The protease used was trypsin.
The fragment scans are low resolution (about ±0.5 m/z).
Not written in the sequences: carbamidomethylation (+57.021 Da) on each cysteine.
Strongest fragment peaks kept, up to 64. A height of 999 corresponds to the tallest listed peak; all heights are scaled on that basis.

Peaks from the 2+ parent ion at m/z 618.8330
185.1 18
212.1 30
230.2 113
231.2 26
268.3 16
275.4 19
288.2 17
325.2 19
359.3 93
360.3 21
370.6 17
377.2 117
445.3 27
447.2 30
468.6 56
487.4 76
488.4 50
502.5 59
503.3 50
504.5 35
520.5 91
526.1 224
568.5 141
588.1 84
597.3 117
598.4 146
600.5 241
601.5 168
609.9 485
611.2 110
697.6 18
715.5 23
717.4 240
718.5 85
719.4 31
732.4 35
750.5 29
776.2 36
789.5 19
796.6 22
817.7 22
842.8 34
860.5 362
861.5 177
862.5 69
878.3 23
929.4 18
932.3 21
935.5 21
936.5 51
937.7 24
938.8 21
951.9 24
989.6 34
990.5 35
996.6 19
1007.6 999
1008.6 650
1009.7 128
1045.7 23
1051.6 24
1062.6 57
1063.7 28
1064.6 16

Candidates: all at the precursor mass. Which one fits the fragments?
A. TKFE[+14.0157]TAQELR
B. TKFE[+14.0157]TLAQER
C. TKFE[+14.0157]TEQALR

Choice C, TKFE[+14.0157]TEQALR. Compare the matched b and y ions: 11 for A, 11 for B and 14 for C.

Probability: 90%
Peak assignments: 212.1 = b2-H2O; 230.2 = b2; 288.2 = y2; 359.3 = y3 or b3-H2O; 377.2 = b3; 487.4 = y4; 568.5 = y9++; 598.4 = y5-H2O; 609.9 = prec-H2O++; 717.4 = y6; 718.5 = y6 M+1; 732.4 = b6-H2O; 750.5 = b6; 860.5 = y7; 861.5 = y7 M+1; 989.6 = y8-H2O; 990.5 = y8-NH3; 1007.6 = y8; 1008.6 = y8 M+1; 1062.6 = b9; 1063.7 = b9 M+1